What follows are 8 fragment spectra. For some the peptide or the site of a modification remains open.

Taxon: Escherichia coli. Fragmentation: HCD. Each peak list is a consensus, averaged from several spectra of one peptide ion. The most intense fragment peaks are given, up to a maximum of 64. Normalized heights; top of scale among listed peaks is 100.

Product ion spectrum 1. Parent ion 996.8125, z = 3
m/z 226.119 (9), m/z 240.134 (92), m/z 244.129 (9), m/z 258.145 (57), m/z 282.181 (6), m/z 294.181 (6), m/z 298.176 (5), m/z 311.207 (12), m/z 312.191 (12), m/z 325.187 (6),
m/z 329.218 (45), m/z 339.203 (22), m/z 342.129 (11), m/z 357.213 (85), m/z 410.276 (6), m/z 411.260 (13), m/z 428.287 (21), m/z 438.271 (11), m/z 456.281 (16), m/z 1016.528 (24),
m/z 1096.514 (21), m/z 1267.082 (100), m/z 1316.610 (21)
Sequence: GSLVVPEDYAYQLYVC(cam)DESGMPALRR
Match confidence: tentative
Peaks accounted for: b3-H2O+ = 240.134; b3+ = 258.145; internal-PAL = 282.181; a4+ = 329.218; b4-H2O+ = 339.203; internal-PED = 342.129; b4+ = 357.213; a5+ = 428.287; b5-H2O+ = 438.271; b5+ = 456.281; y9+ = 1016.528; y18++ = 1096.514; y21++ = 1267.082; y22++ = 1316.610

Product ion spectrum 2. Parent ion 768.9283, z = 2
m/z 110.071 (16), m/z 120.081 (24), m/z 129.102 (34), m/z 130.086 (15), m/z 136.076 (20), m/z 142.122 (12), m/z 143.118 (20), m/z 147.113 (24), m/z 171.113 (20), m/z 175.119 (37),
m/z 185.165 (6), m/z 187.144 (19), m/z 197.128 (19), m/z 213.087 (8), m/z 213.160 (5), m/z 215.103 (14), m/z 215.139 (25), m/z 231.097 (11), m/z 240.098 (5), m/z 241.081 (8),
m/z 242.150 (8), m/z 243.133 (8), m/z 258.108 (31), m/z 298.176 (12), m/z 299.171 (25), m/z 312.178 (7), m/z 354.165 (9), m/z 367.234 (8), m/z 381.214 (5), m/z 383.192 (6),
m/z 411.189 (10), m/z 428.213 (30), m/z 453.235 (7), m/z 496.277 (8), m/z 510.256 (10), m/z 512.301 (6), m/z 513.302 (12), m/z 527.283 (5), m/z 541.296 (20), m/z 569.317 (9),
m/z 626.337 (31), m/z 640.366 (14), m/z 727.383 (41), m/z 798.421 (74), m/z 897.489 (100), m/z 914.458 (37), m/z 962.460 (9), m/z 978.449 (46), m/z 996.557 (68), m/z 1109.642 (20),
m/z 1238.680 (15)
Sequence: GLQELVVATGGSLHR
Match confidence: confident
Peaks accounted for: imm. H = 110.071; a2+ = 143.118; b2+ = 171.113; y1+ = 175.119; internal-LV-CO = 185.165; internal-LV = 213.160; internal-EL-CO = 215.139; internal-QE-H2O = 240.098; internal-LQ = 242.150; internal-EL = 243.133; internal-QE = 258.108; b3+ = 299.171; y2+ = 312.178; b4-NH3+ = 411.189; b4+ = 428.213; a5+ = 513.302; b5+ = 541.296; y5+ = 569.317; y6+ = 626.337; b6+ = 640.366; y7+ = 727.383; y8+ = 798.421; y9+ = 897.489; y10+ = 996.557; y11+ = 1109.642; y12+ = 1238.680

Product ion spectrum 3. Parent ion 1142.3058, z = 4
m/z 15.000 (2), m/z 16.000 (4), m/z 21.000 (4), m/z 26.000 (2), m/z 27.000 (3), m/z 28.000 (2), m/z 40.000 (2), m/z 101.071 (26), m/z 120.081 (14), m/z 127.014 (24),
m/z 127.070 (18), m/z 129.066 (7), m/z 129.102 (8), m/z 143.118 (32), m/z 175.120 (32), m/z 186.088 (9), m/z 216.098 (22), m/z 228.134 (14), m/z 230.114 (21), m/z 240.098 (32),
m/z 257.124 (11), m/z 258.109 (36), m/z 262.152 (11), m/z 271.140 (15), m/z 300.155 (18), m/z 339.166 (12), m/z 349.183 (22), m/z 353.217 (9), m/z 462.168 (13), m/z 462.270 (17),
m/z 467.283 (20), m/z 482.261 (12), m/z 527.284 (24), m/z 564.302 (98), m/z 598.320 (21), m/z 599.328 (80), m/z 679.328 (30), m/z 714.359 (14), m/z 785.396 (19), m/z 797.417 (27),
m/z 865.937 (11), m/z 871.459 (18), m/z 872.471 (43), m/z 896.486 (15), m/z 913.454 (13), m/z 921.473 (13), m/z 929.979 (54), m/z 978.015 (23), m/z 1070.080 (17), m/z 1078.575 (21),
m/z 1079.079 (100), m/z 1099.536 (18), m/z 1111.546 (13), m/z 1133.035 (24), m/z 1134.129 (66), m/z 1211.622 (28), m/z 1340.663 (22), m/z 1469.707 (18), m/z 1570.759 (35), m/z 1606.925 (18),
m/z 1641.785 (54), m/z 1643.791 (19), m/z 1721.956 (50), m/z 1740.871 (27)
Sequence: GIEQVAQAVSQMDQVTQQNASLVEEAAVATEQLAN(deam)QADHLSSR
Match confidence: fairly confident
Peaks accounted for: imm. Q = 101.071; a2+ = 143.118; y1+ = 175.120; y2+ = 262.152; internal-AQA = 271.140; b3+ = 300.155; y3+ = 349.183; internal-SQMD = 462.168; y4+ = 462.270; b5+ = 527.284; b6+ = 598.320; y5+ = 599.328; y6+ = 714.359; y7+ = 785.396; b8+ = 797.417; b9+ = 896.486; y8+ = 913.454; y12+ = 1340.663; y13+ = 1469.707; y14+ = 1570.759; y15+ = 1641.785; y16+ = 1740.871

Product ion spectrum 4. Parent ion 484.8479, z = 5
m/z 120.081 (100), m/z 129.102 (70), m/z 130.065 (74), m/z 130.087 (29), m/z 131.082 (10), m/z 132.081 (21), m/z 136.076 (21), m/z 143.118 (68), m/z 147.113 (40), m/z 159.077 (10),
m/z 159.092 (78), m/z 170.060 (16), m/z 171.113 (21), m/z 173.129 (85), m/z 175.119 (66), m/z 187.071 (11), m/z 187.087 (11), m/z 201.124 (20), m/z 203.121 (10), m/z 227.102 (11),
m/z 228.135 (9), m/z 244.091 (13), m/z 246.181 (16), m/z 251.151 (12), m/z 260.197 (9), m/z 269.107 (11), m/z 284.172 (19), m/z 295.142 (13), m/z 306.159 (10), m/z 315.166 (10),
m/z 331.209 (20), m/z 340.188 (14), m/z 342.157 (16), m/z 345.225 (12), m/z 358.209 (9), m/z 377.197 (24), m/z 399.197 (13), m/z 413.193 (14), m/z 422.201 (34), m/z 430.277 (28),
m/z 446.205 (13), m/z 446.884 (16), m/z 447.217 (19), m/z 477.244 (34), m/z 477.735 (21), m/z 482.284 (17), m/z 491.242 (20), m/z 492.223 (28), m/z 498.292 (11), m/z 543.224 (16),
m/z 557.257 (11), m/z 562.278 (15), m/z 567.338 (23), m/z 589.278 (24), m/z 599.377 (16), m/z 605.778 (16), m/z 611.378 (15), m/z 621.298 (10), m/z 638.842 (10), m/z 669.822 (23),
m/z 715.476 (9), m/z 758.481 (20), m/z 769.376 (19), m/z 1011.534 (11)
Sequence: GLLGGEAWSSWHKEDSIHVGVR
Match confidence: fairly confident
Peaks accounted for: a2+ = 143.118; imm. W = 159.092; b2+ = 171.113; y1+ = 175.119; internal-LGG = 228.135; internal-GGE = 244.091; y5++ = 284.172; y3+ = 331.209; y4+ = 430.277; y5+ = 567.338; y11++ = 638.842

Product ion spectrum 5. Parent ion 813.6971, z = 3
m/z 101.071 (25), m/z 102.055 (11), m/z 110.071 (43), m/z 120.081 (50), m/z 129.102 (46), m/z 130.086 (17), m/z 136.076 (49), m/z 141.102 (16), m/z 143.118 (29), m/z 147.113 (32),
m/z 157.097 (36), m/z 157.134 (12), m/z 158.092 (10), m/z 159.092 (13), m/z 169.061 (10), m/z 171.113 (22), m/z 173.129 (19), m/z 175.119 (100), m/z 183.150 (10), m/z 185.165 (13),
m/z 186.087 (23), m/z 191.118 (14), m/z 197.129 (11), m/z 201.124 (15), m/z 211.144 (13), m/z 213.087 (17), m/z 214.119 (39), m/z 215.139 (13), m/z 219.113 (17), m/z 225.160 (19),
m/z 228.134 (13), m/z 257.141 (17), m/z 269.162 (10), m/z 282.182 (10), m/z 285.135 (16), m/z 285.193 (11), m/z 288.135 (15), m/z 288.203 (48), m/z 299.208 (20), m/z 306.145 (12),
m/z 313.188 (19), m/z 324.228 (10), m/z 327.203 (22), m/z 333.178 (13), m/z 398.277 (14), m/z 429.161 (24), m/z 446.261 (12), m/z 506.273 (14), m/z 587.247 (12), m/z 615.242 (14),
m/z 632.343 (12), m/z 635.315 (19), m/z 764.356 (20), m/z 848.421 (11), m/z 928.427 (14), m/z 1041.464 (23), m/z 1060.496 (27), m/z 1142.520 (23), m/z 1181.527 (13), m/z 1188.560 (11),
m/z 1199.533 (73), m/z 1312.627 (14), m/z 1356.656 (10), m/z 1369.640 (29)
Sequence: GQEGM(ox)TFSTQPAGAPDTDWLADK
Match confidence: fairly confident
Peaks accounted for: imm. Q = 101.071; imm. E = 102.055; imm. F = 120.081; y1-H2O+ = 129.102; y1-NH3+ = 130.086; y1+ = 147.113; a2+ = 158.092; imm. W = 159.092; b2-NH3+ = 169.061; b2+ = 186.087; y3+ = 333.178; y4+ = 446.261; y5+ = 632.343; y7+ = 848.421; y9+ = 1060.496; y11+ = 1188.560; y13+ = 1356.656

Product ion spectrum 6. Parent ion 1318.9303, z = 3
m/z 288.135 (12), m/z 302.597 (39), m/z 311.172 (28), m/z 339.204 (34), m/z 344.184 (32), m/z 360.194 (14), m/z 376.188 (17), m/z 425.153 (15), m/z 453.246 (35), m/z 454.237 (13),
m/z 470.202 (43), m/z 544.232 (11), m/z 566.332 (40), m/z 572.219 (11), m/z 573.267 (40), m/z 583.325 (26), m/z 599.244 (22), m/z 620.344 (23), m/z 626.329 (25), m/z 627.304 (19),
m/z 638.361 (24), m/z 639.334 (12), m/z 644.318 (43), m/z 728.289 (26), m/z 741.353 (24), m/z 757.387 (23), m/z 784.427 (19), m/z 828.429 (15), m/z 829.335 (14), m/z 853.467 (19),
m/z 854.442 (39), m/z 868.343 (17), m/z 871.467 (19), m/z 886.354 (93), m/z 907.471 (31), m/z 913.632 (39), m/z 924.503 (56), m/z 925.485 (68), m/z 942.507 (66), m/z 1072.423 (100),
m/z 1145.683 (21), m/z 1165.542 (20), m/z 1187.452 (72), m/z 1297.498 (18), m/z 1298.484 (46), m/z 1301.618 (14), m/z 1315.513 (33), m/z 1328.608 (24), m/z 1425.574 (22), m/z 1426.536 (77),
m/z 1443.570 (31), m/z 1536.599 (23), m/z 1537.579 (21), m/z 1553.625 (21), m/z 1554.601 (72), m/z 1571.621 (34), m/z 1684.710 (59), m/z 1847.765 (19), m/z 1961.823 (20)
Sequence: GTFPQLNLAPVN(deam)FDALFM(ox)NYLQQQDGEGTEEHQDA
Match confidence: leaning
Runners-up: GTFPQLNLAPVNFDALFM(ox)N(deam)YLQQQDGEGTEEHQDA (doubtful)
Peaks accounted for, taking the likeliest candidate: b3-H2O+ = 288.135; internal-PQL = 339.204; internal-M(ox)NY = 425.153; internal-PQLN = 453.246; y4+ = 470.202; internal-PQLNL = 566.332; internal-FM(ox)NY = 572.219; y5+ = 599.244; b6-H2O+ = 626.329; y6+ = 728.289; b7-NH3+ = 741.353; y7+ = 829.335; b8-H2O+ = 853.467; b8-NH3+ = 854.442; y8-H2O+ = 868.343; b8+ = 871.467; y8+ = 886.354; b9-H2O+ = 924.503; b9-NH3+ = 925.485; b9+ = 942.507; y10+ = 1072.423; y11+ = 1187.452; y12-H2O+ = 1297.498; y12-NH3+ = 1298.484; y12+ = 1315.513; y13-H2O+ = 1425.574; y13-NH3+ = 1426.536; y13+ = 1443.570; y14-H2O+ = 1553.625; y14-NH3+ = 1554.601; y14+ = 1571.621; y15+ = 1684.710; y16+ = 1847.765; y17+ = 1961.823

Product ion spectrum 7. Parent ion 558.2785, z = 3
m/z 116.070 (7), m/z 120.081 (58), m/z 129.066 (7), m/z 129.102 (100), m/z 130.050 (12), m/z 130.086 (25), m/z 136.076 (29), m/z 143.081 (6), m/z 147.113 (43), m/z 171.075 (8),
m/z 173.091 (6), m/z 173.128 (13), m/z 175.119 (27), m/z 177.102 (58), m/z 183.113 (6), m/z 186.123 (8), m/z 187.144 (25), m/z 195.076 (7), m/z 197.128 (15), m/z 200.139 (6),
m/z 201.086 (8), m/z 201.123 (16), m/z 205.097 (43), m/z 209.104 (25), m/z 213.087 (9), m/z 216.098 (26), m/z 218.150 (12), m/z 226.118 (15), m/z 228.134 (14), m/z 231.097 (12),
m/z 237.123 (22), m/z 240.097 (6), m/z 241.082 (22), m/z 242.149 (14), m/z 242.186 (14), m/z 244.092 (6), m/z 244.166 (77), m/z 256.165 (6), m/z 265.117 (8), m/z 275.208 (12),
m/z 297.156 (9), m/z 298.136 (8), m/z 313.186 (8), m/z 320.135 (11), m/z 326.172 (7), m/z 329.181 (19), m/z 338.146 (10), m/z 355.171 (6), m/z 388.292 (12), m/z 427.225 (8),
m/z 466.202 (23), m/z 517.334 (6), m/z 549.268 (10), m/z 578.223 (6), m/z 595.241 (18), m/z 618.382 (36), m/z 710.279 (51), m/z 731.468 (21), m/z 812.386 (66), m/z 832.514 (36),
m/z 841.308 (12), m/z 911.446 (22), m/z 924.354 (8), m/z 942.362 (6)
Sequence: HAEQEN(deam)MTLTELKK
Match confidence: confident
Peaks accounted for: y1-H2O+ = 129.102; y1-NH3+ = 130.086; y1+ = 147.113; b2+ = 209.104; y2+ = 275.208; b3-H2O+ = 320.135; b3+ = 338.146; y3+ = 388.292; b4+ = 466.202; y4+ = 517.334; b5-NH3+ = 578.223; b5+ = 595.241; y5+ = 618.382; b6+ = 710.279; y6+ = 731.468; y7+ = 832.514; b7+ = 841.308; b8-H2O+ = 924.354; b8+ = 942.362

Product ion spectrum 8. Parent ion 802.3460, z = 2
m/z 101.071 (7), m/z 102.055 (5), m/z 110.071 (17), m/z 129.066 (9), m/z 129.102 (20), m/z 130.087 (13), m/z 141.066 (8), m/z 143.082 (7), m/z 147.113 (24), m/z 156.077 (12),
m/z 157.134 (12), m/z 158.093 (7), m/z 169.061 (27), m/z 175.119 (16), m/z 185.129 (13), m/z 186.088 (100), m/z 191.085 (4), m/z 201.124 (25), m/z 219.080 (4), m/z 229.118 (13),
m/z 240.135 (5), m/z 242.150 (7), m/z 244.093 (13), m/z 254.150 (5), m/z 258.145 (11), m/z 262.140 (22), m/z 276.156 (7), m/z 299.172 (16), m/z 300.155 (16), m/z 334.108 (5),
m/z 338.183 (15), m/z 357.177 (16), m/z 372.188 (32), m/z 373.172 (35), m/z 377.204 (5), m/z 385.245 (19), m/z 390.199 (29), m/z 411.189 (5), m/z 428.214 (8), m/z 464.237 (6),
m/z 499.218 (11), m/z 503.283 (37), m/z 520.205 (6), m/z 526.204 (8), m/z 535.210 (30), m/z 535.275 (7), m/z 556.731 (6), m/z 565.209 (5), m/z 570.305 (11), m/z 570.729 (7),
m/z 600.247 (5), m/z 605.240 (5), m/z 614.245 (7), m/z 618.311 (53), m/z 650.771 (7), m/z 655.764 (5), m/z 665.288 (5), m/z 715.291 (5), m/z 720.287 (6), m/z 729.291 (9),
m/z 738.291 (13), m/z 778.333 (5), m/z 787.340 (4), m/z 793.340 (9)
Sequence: GQIEGAVSSSDASTEK + a potassium ion in place of a proton (+37.956 Da) (site open)
Match confidence: confident
Peaks accounted for: imm. Q = 101.071; imm. E = 102.055; y1-H2O+ = 129.102; y1-NH3+ = 130.087; y1+ = 147.113; a2+ = 158.093; b2-NH3+ = 169.061; b2+ = 186.088; y2-H2O+ = 258.145; y2+ = 276.156; b3+ = 299.172; internal-IEG = 300.155; internal-EGAV = 357.177; y3+ = 377.204; b4-NH3+ = 411.189; b4+ = 428.214; y4+ = 464.237; y5+ = 535.275; precursor-H2O++ = 793.340